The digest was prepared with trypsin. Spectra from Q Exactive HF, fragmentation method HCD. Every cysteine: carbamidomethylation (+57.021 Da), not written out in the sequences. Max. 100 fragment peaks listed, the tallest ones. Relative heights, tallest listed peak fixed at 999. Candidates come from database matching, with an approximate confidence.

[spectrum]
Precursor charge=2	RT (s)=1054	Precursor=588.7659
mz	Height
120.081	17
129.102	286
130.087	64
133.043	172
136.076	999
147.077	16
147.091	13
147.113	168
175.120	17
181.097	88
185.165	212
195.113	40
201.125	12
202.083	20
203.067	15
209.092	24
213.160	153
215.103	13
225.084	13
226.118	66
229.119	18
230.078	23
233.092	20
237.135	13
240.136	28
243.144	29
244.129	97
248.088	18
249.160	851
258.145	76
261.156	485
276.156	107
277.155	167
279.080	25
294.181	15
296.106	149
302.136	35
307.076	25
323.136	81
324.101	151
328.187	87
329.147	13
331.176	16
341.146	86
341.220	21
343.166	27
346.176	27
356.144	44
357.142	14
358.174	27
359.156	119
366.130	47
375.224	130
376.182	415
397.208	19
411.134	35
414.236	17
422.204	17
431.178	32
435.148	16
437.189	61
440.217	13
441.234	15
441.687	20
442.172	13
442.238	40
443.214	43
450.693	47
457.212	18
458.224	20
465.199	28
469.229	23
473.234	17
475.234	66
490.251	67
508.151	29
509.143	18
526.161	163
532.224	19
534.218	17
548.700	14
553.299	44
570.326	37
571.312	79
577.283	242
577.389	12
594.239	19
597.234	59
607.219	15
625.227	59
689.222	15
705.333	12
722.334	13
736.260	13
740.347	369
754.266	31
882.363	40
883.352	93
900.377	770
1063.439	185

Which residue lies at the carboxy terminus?
Lysine, symbol K.

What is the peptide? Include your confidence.
LYCYSDVEK
Chance of being right: 0.99
Close rivals: none found

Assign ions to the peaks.
129.102 → y1-H2O
130.087 → y1-NH3
133.043 → C(cam) immonium
136.076 → Y immonium
147.113 → y1
201.125 → internal VE-CO
203.067 → internal SD
215.103 → internal DV
229.119 → internal VE
249.160 → a2
258.145 → y2-H2O
276.156 → y2
277.155 → b2
296.106 → internal YC-CO
302.136 → internal SDV
324.101 → internal YC
366.130 → internal YSD
375.224 → y3
411.134 → internal CYS
431.178 → internal SDVE
437.189 → b3
441.687 → y7-H2O++
450.693 → y7++
465.199 → internal YSDV
490.251 → y4
526.161 → internal CYSD
532.224 → y8++
577.283 → y5
722.334 → y6-H2O
740.347 → y6
882.363 → y7-H2O
900.377 → y7
1063.439 → y8

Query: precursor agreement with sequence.
The m/z should be 588.7657 in theory, so the error is +0.3 ppm.

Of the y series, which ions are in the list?
y1, y2, y3, y4, y5, y6, y7 and y8.

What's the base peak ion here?
What appears at m/z 136.076 is Y immonium, namely the immonium ion of tyrosine.